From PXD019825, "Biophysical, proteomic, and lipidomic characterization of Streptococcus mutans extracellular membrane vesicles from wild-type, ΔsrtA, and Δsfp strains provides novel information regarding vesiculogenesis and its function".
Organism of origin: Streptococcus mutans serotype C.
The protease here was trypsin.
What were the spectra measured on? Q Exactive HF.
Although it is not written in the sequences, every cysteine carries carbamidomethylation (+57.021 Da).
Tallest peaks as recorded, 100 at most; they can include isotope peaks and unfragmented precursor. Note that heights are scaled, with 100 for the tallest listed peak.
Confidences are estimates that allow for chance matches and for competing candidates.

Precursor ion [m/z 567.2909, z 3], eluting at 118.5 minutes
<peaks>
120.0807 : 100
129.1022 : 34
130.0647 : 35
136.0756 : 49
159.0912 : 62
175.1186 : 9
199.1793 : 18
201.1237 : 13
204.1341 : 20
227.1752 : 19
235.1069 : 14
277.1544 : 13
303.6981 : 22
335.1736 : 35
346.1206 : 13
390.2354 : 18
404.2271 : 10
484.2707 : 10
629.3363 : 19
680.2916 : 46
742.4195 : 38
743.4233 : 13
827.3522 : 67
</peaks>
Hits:
* ILYLQEIFSEEMGK (90%)
Modified residues: none; Chemical formula: C78H122N16O24S; Calculated monoisotopic mass: 1698.8539 Da; Error: -1.8 ppm; Intensity explained: 71%; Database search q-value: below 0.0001; From protein: CRISPR-associated endonuclease Cas9 (cas9, Q8DTE3); Neutral mass: 1698.851 Da; Stretches of unproven order: L4-I7, S9-E11, G13-K14
Peak assignments:
  120.0807 imm F
  827.3522 y7
  136.0756 imm Y
  680.2916 y6
  742.4195 b6-H2O
  335.1736 y3
  129.1022 y1-H2O
  204.1341 y2
  227.1752 b2
  390.2354 b3
  199.1793 a2
  235.1069 int FS
  743.4233 b6-H2O isotope
  277.1544 int LY